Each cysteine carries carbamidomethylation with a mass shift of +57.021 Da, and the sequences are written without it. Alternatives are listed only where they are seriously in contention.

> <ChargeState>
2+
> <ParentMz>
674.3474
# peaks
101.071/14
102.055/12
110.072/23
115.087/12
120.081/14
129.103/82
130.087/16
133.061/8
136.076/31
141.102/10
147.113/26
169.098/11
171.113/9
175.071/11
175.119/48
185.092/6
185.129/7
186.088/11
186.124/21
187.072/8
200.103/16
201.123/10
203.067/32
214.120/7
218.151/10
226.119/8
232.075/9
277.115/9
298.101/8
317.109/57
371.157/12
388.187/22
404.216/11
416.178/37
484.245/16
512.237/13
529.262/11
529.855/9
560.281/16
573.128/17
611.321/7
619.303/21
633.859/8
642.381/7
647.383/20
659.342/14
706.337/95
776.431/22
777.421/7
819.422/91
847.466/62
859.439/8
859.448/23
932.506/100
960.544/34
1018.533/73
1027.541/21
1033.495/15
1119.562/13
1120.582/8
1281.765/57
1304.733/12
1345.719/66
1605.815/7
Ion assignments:
mz,ion
932.506,y9
706.337,y7
819.422,y8
129.103,y1-H2O
317.109,b3
416.178,b4
203.067,b2
147.113,y1
619.303,y6
130.087,y1-NH3
101.071,immonium Q
512.237,b5-NH3
102.055,immonium E
404.216,y4
175.071,a2
529.262,b5
218.151,y2
201.123,y2-NH3
Assignment: SDNVLISSQGEAK
How sure: strong
Chemical formula: C55H94N16O23 | Matched intensity: 43% | Bonds covered: 9 of 12 | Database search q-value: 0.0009 | Protein match: Protein kinase, putative (Tb07.15M23.380, Q57Y61) | Organism: Trypanosoma brucei

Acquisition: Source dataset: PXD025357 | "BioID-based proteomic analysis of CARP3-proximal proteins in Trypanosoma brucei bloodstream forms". Sample organism: Trypanosoma brucei. Sample details: material: cells; time: bloodstream form. Digestion protease: trypsin. Data acquired on Q Exactive. Multiply charged fragments may be listed at their singly charged m/z, since the data were charge-deconvoluted.